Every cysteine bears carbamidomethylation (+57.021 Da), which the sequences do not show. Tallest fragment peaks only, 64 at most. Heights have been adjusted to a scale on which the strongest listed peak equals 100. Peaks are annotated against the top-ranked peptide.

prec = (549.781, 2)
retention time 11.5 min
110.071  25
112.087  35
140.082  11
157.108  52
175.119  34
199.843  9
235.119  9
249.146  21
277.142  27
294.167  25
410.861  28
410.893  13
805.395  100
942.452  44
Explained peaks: 175.12 = y1 +R | 805.40 = y6 | 942.45 = y7 +H | 294.17 = b2 +RH | 157.11 = y1-H2O | 277.14 = b2-NH3 | 235.12 = int HP | 110.07 = Imm-H | 112.09 = Imm-R-NH3
Ranking:
- RHPQYNQR, probability 80%
Observed mass: 1097.547 Da

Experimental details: Sample source (organism): Homo sapiens. Neutrophils in RPMI with 2% AB serum stimulated 4 h; NETs released by micrococcal nuclease, captured on Strataclean beads, on-bead trypsin digestion; nanoLC C18 1 h gradient, Q Exactive HF positive DDA top-10 HCD, label-free quantification. Experimental condition: material: neutrophil extracellular trap proteins (nuclease-released); treatment: PMA (phorbol 12-myristate 13-acetate); dose: 50 nM; time: 4 h stimulation; medium: RPMI 1640 with 2% human AB serum. Digestion enzyme: trypsin.